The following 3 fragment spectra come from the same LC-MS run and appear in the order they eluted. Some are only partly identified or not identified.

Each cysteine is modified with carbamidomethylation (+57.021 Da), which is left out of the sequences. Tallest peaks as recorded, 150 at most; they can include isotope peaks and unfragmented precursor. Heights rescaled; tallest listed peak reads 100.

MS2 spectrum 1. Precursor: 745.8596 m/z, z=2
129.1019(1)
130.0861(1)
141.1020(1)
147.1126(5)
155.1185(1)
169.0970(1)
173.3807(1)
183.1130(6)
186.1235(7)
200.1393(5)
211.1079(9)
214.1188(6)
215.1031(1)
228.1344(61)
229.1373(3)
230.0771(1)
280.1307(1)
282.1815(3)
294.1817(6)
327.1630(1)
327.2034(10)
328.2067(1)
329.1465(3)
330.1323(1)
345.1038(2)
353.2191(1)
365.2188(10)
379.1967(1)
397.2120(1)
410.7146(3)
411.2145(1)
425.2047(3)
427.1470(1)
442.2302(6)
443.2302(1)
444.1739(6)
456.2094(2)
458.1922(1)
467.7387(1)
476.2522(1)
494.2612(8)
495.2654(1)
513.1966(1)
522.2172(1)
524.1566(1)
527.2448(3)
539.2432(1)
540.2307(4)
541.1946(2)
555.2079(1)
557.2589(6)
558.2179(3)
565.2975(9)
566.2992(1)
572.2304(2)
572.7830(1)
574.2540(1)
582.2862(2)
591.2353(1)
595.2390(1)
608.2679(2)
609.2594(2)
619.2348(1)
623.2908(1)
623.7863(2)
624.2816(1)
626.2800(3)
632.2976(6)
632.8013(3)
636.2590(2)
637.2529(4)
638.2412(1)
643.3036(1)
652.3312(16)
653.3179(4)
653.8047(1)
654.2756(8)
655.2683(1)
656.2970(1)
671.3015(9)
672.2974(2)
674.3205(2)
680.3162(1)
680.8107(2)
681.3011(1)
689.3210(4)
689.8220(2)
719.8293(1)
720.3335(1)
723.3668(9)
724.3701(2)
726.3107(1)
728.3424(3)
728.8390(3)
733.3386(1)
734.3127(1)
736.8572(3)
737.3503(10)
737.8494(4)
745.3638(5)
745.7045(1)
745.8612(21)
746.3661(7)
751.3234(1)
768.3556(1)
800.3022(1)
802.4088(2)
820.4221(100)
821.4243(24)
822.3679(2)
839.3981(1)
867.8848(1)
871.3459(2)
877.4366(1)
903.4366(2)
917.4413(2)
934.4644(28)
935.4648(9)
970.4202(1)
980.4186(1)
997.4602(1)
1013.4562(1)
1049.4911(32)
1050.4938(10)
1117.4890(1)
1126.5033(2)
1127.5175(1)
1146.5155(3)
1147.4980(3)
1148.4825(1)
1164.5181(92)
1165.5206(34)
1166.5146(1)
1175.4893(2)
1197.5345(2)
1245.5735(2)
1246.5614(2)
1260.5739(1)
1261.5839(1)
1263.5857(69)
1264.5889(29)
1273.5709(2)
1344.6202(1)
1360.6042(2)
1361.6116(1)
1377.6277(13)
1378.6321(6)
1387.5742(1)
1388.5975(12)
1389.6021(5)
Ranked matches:
- INVDDNPASAQ[Deamidated]AFK - very high, 99%
Elemental formula: C64H99N17O24
Mass error: -0.2 ppm
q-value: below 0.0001
Organism: Ferrimicrobium acidiphilum
Fragment annotation:
y1-H2O	129.1019
y1-NH3	130.0861
int. PA-CO	141.1020
y1	147.1126
int. PA	169.0970
int. NV-CO	186.1235
a2	200.1393
b2-NH3	211.1079
int. NV	214.1188
int. VD	215.1031
b2	228.1344
b2 13C	229.1373
int. DN	230.0771
y2	294.1817
b3	327.2034
b3 13C	328.2067
int. NVD	329.1465
int. VDD	330.1323
int. DDN	345.1038
y3	365.2188
y8(2+)	410.7146
y8(2+) 13C	411.2145
b4-NH3	425.2047
b4	442.2302
b4 13C	443.2302
int. NVDD	444.1739
int. PASAQ[Deamidated]	456.2094
y9(2+)	467.7387
y4-H2O	476.2522
y4	494.2612
y4 13C	495.2654
int. PASAQ[Deamidated]A	527.2448
b5-H2O	539.2432
b5-NH3	540.2307
b5	557.2589
y5	565.2975
y5 13C	566.2992
y11-NH3(2+)	574.2540
y12-H2O(2+)	623.2908
y12-NH3(2+)	623.7863
y12(2+)	632.2976
y12(2+) 13C	632.8013
a6	643.3036
y6	652.3312
b6-NH3	654.2756
b6	671.3015
y13-H2O(2+)	680.3162
y13-NH3(2+)	680.8107
y13(2+)	689.3210
y13(2+) 13C	689.8220
y7	723.3668
y7 13C	724.3701
prec-H2O(2+)	736.8572
prec-NH3(2+)	737.3503
prec-NH3(2+) 13C	737.8494
prec(2+)	745.8612
prec(2+) 13C	746.3661
b7-NH3	751.3234
b7	768.3556
y8-H2O	802.4088
y8	820.4221
y8 13C	821.4243
b8-NH3	822.3679
b8	839.3981
y9-NH3	917.4413
y9	934.4644
y9 13C	935.4648
b10	997.4602
y10	1049.4911
y10 13C	1050.4938
b11	1126.5033
y11-H2O	1146.5155
y11-NH3	1147.4980
y11	1164.5181
y11 13C	1165.5206
y11 13C2	1166.5146
b12	1197.5345
y12-H2O	1245.5735
y12-NH3	1246.5614
y12	1263.5857
y12 13C	1264.5889
b13	1344.6202
y13-NH3	1360.6042
y13-NH3 13C	1361.6116
y13	1377.6277
y13 13C	1378.6321

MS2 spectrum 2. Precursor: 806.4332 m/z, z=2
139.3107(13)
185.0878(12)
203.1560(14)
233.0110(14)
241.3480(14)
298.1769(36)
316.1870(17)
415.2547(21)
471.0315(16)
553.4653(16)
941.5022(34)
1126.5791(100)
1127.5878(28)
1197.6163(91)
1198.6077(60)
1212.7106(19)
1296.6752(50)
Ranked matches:
- TTIVAGQSSYLSSVAK - high, 90%
Elemental formula: C70H118N18O25
Mass error: +0.2 ppm
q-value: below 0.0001
Organism: Ferrimicrobium acidiphilum
Fragment annotation:
b3-H2O	298.1769
b3	316.1870
b4	415.2547
y9	941.5022
y11	1126.5791
y11 13C	1127.5878
y12	1197.6163
y13	1296.6752

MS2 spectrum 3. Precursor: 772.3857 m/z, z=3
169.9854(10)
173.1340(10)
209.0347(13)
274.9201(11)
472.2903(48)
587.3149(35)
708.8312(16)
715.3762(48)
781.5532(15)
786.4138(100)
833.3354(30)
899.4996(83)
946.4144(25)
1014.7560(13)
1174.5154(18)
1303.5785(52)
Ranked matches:
- MADQ[Deamidated]ISDAILDEILAQDPISR - moderate, 80%
Fragment annotation:
y4	472.2903
y5	587.3149
y6	715.3762
y7	786.4138
b8	833.3354
y8	899.4996
b9	946.4144
b12	1303.5785

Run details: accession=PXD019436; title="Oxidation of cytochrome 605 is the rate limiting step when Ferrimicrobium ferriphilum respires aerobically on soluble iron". organism=Ferrimicrobium acidiphilum DSM 19497. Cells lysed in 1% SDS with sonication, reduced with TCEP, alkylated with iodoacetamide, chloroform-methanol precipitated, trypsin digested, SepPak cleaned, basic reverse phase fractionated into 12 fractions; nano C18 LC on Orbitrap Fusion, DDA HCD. Sample details: strain: DSM 19497; material: cells. Proteolysis was carried out with trypsin. MS/MS on Orbitrap Fusion, fragmentation by HCD.